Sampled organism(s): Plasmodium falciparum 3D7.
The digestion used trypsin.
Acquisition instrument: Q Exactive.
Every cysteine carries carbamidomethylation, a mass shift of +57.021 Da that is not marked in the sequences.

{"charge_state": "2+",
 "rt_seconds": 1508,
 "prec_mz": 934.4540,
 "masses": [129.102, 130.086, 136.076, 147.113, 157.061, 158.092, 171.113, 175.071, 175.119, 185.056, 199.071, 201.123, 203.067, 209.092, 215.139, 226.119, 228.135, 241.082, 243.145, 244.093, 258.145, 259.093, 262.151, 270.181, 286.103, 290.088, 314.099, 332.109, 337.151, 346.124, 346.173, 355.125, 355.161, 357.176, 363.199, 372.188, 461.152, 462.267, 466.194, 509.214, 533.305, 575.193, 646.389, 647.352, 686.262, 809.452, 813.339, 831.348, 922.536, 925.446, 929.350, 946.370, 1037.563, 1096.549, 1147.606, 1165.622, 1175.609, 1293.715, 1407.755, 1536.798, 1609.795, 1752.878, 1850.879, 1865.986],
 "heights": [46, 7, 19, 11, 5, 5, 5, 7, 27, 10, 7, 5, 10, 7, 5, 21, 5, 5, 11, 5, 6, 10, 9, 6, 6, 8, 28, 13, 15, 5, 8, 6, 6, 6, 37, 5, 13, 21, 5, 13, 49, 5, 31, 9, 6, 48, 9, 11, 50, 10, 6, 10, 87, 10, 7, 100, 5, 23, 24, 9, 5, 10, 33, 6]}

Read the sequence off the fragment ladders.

With a charge of 2+, the precursor at m/z 934.4540 amounts to 1866.893 Da as a neutral molecule.

The y series goes from the C-terminus, and its starting value is water plus a proton (19.018):
y1 175.119: +156.101 = R
y2 262.151: +87.032 = S
y3 363.199: +101.048 = T
y4 462.267: +99.068 = V
y5 533.305: +71.038 = A
y6 646.389: +113.084 = L/I
y7 809.452: +163.063 = Y
y8 922.536: +113.084 = L/I
y9 1037.563: +115.027 = D
y10 1165.622: +128.059 = Q
y11 1293.715: +128.093 = K
y12 1407.755: +114.040 = N
y13 1536.798: +129.043 = E
y15 1752.878: +216.080 = a gap consistent with D + T, or E + S
Going from the last y ion to the whole peptide (MH+): 115.02 = D

The b series is read from the N-terminus and starts from a proton (1.007):
b2 203.067: +202.060 = a gap consistent with A + M, or D + S
b3 332.109: +129.042 = E
b4 461.152: +129.043 = E
b5 575.193: +114.041 = N
b7 831.348: +256.155 = a gap consistent with K + Q
b8 946.370: +115.022 = D

Given the precursor mass, the b ion at 203.067 and the y ion at 1752.878 break bonds that are 87.04 apart: S

Sequence matched: DSEENKQDLYIAVTSR (theoretical mass 1866.896 Da). Note that the steps do not separate L from I.

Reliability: confident, 99%
Assigned peaks: 175.119 -> y1, 262.151 -> y2, 363.199 -> y3, 462.267 -> y4, 533.305 -> y5, 646.389 -> y6, 809.452 -> y7, 922.536 -> y8, 1037.563 -> y9, 1165.622 -> y10, 1293.715 -> y11, 1407.755 -> y12, 1536.798 -> y13, 1752.878 -> y15, 203.067 -> b2, 332.109 -> b3, 461.152 -> b4, 575.193 -> b5, 831.348 -> b7, 946.370 -> b8, 158.092 -> y1-NH3, 346.173 -> y3-NH3, 1147.606 -> y10-H2O, 185.056 -> b2-H2O, 314.099 -> b3-H2O, 686.262 -> b6-NH3, 813.339 -> b7-H2O, 929.350 -> b8-NH3, 175.071 -> a2, 925.446 -> precursor-H2O^2, 171.113 -> int(AV), 201.123 -> int(VT), 241.082 -> int(EE-H2O), 243.145 -> int(NK), 244.093 -> int(EN), 259.093 -> int(EE), 346.124 -> int(SEE), 357.176 -> int(QDL), 372.188 -> int(ENK), 136.076 -> immonium Y